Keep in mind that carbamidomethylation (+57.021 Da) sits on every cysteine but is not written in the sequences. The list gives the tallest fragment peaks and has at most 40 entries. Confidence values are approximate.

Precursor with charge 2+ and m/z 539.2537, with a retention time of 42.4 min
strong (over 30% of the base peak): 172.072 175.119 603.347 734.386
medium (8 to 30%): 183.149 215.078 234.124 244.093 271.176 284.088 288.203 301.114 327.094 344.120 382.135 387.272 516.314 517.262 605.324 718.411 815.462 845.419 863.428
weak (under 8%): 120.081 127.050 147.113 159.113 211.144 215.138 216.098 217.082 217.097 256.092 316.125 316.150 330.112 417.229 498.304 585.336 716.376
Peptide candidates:
1. [Carbamyl]-GNEMSEVLR 0.99
Error: +0.7 ppm | Protein: V-type proton ATPase catalytic subunit A (ATP6V1A, P38606) | Organism: Homo sapiens | Neutral mass: 1076.493 Da | Stretches of unproven order: G1-N2
Annotated peaks: 603.347 y5, 734.386 y6, 175.119 y1, 344.120 b3, 387.272 y3, 516.314 y4, 863.428 y7, 327.094 b3-NH3, 215.078 b2, 288.203 y2, 244.093 int NE, 845.419 y7-H2O, 271.176 y2-NH3, 217.082 int SE, 585.336 y5-H2O, 498.304 y4-H2O, 216.098 int NE-CO, 316.125 a3, 716.376 y6-H2O, 316.150 int SEV

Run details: Organism(s): Homo sapiens. Sample conditions: clinical group: histologically normal; time: adult; material: monocytes; extract: basic reversed-phase peptide fractionation; method: basic reversed-phase fractionation, LTQ Orbitrap Elite; fraction: 26. The proteins had been digested by trypsin. Fragmentation = HCD.